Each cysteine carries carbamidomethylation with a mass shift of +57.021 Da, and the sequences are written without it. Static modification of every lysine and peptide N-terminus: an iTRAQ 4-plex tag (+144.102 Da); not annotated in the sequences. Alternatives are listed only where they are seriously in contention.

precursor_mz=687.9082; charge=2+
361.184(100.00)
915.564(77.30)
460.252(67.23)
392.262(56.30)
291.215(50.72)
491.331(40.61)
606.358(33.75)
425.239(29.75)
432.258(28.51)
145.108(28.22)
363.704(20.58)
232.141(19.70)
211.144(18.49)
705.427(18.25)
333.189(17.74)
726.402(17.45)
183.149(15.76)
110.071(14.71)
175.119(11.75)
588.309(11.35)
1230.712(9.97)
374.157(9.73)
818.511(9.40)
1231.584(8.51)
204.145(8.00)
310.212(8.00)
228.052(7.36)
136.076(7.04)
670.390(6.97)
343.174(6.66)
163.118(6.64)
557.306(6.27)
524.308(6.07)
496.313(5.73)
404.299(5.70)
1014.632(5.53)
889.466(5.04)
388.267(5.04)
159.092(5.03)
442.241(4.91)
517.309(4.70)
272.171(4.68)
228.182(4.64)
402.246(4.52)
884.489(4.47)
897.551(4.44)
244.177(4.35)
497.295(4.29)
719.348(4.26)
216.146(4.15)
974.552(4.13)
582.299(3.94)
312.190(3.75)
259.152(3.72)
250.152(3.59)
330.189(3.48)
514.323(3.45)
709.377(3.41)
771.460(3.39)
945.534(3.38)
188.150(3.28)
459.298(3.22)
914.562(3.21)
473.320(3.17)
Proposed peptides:
- SEVPLVDVTK	99%
Formula: C56[13C]6H107N13[15N]2O19; Theoretical neutral mass: 1373.8010 Da; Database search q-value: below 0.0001; Protein match: Unconventional myosin-Ib (Myo1b, P46735); Observed mass: 1373.802 Da; Order not fixed by the main ion series: none
Ions assigned:
361.184(100.00) "b2"
915.564(77.30) "y7"
460.252(67.23) "b3"
392.262(56.30) "y2"
291.215(50.72) "y1"
491.331(40.61) "y3"
606.358(33.75) "y4"
425.239(29.75) "int. PLVD"
432.258(28.51) "a3"
145.108(28.22) "intact tag"
363.704(20.58) "none"
232.141(19.70) "b1"
211.144(18.49) "int. PL"
705.427(18.25) "y5"
333.189(17.74) "a2"
726.402(17.45) "none"
183.149(15.76) "int. PL-CO"
110.071(14.71) "none"
175.119(11.75) "none"
588.309(11.35) "none"
1230.712(9.97) "none"
374.157(9.73) "none"
818.511(9.40) "y6"
1231.584(8.51) "none"
204.145(8.00) "a1"
310.212(8.00) "int. VPL"
228.052(7.36) "none"
136.076(7.04) "none"
670.390(6.97) "b5"
343.174(6.66) "b2-H2O"
163.118(6.64) "none"
557.306(6.27) "b4"
524.308(6.07) "int. PLVDV"
496.313(5.73) "none"
404.299(5.70) "none"
1014.632(5.53) "y8"
889.466(5.04) "none"
388.267(5.04) "none"
159.092(5.03) "none"
442.241(4.91) "b3-H2O"
517.309(4.70) "none"
272.171(4.68) "none"
228.182(4.64) "none"
402.246(4.52) "none"
884.489(4.47) "b7"
897.551(4.44) "y7-H2O"
244.177(4.35) "none"
497.295(4.29) "none"
719.348(4.26) "none"
216.146(4.15) "none"
974.552(4.13) "none"
582.299(3.94) "none"
312.190(3.75) "none"
259.152(3.72) "none"
250.152(3.59) "none"
330.189(3.48) "none"
514.323(3.45) "none"
709.377(3.41) "none"
771.460(3.39) "none"
945.534(3.38) "none"
188.150(3.28) "none"
459.298(3.22) "none"
914.562(3.21) "none"
473.320(3.17) "y3-H2O"

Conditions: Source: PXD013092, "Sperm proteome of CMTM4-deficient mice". Sample species: Mus musculus. Conditions of this sample: material: sperm; itraq mix: Cmtm4 knockout and wild type. The digest was prepared with trypsin. Instrument for these spectra: Q Exactive.